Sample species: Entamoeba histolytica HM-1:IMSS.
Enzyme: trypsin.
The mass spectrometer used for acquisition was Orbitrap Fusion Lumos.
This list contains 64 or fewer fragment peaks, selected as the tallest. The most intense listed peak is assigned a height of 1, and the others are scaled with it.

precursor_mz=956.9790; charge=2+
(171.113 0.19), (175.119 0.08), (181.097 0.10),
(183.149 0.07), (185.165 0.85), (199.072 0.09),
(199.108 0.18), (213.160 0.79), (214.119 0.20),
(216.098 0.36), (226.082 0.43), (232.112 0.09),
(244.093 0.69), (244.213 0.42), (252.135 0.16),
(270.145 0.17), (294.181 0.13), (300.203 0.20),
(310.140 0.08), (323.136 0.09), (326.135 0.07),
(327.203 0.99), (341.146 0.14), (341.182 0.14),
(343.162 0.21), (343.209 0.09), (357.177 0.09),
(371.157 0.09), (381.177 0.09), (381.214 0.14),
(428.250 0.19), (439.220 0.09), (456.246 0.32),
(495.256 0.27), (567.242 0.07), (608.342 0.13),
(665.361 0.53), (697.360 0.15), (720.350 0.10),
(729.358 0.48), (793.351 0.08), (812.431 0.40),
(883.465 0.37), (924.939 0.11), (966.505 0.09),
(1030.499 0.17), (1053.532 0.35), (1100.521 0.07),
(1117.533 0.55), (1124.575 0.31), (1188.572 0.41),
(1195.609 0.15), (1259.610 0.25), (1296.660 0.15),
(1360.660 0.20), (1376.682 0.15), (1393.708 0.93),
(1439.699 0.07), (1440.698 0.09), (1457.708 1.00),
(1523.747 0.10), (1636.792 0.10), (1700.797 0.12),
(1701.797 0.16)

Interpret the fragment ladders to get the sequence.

Precursor m/z 956.9790, charge 2+, neutral mass 1911.943 Da.

The y series is read from the C-terminus and starts from water plus a proton (19.018):
y2 294.181: +275.163 = possibly F + K (order not shown)
y3 381.214: +87.033 = S
y4 495.256: +114.042 = N
y5 608.342: +113.086 = L/I
y6 665.361: +57.019 = G
y7 812.431: +147.070 = F
y? 1117.533: +305.102 = residues not identified by this step
y? 1188.572: +71.039 = A
y? 1259.610: +71.038 = A
y? 1360.660: +101.050 = T
y? 1457.708: +97.048 = P
y? 1700.797: +243.089 = possibly D + Q, or E + N, or G + W (order not shown)
Remainder from the last y ion to MH+: 212.15 = possibly L/I + V (order not shown)

b series read N-terminus first; origin at a proton (1.007):
b2 213.160: +212.153 = possibly L/I + V (order not shown)
b3 327.203: +114.043 = N
b4 456.246: +129.043 = E

Combined: [212.153]NEPTAA[305.102]FGLNS[275.163]. These steps give only the mass of each gap. Read L as L or I.

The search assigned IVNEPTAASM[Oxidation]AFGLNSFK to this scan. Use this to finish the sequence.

The gap of 212.153 is IV, calculated 212.152.
The gap of 305.102 is SM[Oxidation]A, calculated 305.105.
The gap of 275.163 is FK, calculated 275.163.
Its calculated mass is 1911.940 Da, and the precursor gives 1911.943.

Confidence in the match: secure, 99%
Annotated peaks: 294.181 is y2, 381.214 is y3, 495.256 is y4, 608.342 is y5, 665.361 is y6, 812.431 is y7, 1117.533 is y10, 1188.572 is y11, 1259.610 is y12, 1360.660 is y13, 1457.708 is y14, 729.358 is y14++, 1700.797 is y16, 213.160 is b2, 327.203 is b3, 456.246 is b4, 966.505 is y9-CH4SO, 1053.532 is y10-CH4SO, 1124.575 is y11-CH4SO, 1195.609 is y12-CH4SO, 1296.660 is y13-CH4SO, 1393.708 is y14-CH4SO, 1439.699 is y14-H2O, 697.360 is y14-CH4SO++, 720.350 is y14-H2O++, 1636.792 is y16-CH4SO, 439.220 is b4-NH3, 185.165 is a2, 428.250 is a4, 171.113 is GL internal, 181.097 is PT-H2O internal, 199.108 is PT internal, 214.119 is VN internal, 216.098 is NE-CO internal, 226.082 is NE-H2O internal, 244.093 is NE internal, 252.135 is PTA-H2O internal, 270.145 is PTA internal, 323.136 is NEP-H2O internal, 341.146 is NEP internal, 341.182 is PTAA internal, 343.162 is VNE internal, 1440.698 is y14-H2O M+1, 1701.797 is y16 M+1